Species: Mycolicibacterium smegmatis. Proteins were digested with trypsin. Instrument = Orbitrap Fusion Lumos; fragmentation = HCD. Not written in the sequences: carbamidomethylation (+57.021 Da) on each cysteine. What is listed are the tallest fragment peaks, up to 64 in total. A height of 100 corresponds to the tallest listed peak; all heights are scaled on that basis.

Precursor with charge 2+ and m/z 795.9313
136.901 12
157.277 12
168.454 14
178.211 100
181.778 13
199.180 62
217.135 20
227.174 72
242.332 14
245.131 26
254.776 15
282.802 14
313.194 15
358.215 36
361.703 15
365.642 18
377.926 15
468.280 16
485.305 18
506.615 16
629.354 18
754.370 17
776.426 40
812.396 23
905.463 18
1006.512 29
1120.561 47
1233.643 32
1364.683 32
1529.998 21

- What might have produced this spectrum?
  IIMLNTEFSGPQIK
Match confidence: secure, 99%

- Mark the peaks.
  199.18 = a2; 217.14 = internal IM-CO; 227.17 = b2; 245.13 = internal IM; 358.22 = b3; 468.28 = y4-NH3; 485.31 = y4; 629.35 = y6; 776.43 = y7; 905.46 = y8; 1006.51 = y9; 1120.56 = y10; 1233.64 = y11; 1364.68 = y12

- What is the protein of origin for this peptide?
  Long-chain-fatty-acid--CoA ligase FadD13 (fadD2, I7G3K8), residues 134 to 147 (not unique: other genes encoding it, 1).

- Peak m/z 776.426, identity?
  m/z 776.426 represents y7, namely the last 7 residues (FSGPQIK), charge 1+.